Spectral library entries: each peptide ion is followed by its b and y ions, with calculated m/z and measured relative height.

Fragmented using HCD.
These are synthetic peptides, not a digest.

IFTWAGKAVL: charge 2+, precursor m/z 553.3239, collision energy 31
132.102 53 y1
231.170 14 y2
261.160 100 b2
362.207 30 b3
430.302 16 y4
487.324 53 y5
487.777 40 b9^2
558.361 85 y6
744.440 57 y7
845.488 69 y8
875.477 50 b8
974.546 24 b9
992.556 24 y9

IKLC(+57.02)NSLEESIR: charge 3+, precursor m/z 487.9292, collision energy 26
175.119 9 y1
242.186 5 b2
288.203 5 y2
317.164 2 y5^2
355.270 1 b3
358.692 13 b6^2
373.706 2 y6^2
375.235 20 y3
504.278 45 y4
610.801 2 y10^2
629.344 3 b5
633.320 100 y5
674.848 10 y11^2
716.376 28 b6
746.404 11 y6
829.460 9 b7
833.436 2 y7
958.503 2 b8

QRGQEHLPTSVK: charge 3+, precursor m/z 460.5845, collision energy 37
147.113 40 y1
246.181 10 y2
266.160 5 y5^2
285.167 4 b2
300.148 2 b5^2
333.213 20 y3
342.188 4 b3
368.678 100 b6^2
391.232 2 y7^2
425.220 32 b7^2
434.261 14 y4
470.247 18 b4
473.746 4 b8^2
524.270 4 b9^2
531.314 60 y5
599.290 94 b5
644.398 9 y6
736.349 47 b6
781.457 2 y7
849.433 32 b7

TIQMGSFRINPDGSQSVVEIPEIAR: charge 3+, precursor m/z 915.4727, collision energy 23
175.119 5 y1
215.139 23 b2
293.171 5 y5^2
343.198 32 b3
359.240 5 y3
474.238 5 b4
531.260 5 b5
585.336 86 y5
698.420 32 y6
798.915 27 y15^2
816.894 9 b15^2
827.462 64 y7
860.410 14 b16^2
921.461 5 b8
926.531 100 y8
959.478 9 b18^2
1023.999 5 b19^2
1025.599 23 y9
1034.545 14 b9
1112.631 32 y10
1136.090 14 y21^2
1148.588 45 b10
1193.589 9 b22^2
1201.610 18 y22^2
1265.640 14 y23^2
1360.668 9 b12
1384.743 5 y13

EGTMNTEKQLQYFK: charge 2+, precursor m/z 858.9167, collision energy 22
147.113 9 y1
288.119 12 b3
294.181 53 y2
457.245 57 y3
585.303 29 y4
630.798 12 b11^2
698.387 10 y5
712.330 25 b12^2
715.361 22 y11^2
763.293 8 b7
765.885 25 y12^2
785.864 27 b13^2
794.395 100 y13^2
826.446 41 y6
954.541 37 y7
1083.583 29 y8
1132.530 10 b10
1260.589 25 b11
1298.674 10 y10
1423.652 13 b12
1570.721 9 b13

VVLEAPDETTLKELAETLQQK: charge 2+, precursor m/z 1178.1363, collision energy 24
199.144 26 b2
275.171 17 y2
312.228 14 b3
403.230 22 y3
441.271 34 b4
512.308 54 b5
516.314 19 y4
617.362 25 y5
746.404 18 y6
817.441 24 y7
922.486 99 y16^2
930.525 20 y8
958.005 100 y17^2
1022.526 34 y18^2
1055.526 13 b10
1059.568 25 y9
1079.068 44 y19^2
1105.083 21 b20^2
1168.610 12 b11
1187.663 14 y10
1300.747 14 y11
1401.795 14 y12
1425.747 12 b13
1502.842 16 y13
1609.868 14 b15
1738.911 13 b16
1843.965 61 y16

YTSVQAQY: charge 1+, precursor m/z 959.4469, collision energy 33
265.118 100 b2
310.140 79 y2
352.150 39 b3
381.177 29 y3
451.219 39 b4
509.235 32 y4
579.277 42 b5
650.314 42 b6
778.373 13 b7

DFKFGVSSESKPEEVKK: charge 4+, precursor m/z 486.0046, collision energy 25
147.113 6 y1
187.642 1 y3^2
263.103 6 b2
275.208 1 y2
347.682 6 b6^2
365.211 4 y6^2
374.276 1 y3
387.543 16 y10^3
391.198 12 b3
416.554 51 y11^3
449.577 1 y12^3
472.774 27 y8^2
517.607 4 y14^3
537.295 31 y9^2
560.305 42 y15^3
580.812 75 y10^2
595.287 34 b5
606.798 7 b11^2
609.328 5 y16^3
624.328 100 y11^2
673.862 1 y12^2
694.356 29 b6
702.372 1 y13^2
729.414 8 y6
775.907 2 y14^2
781.388 5 b7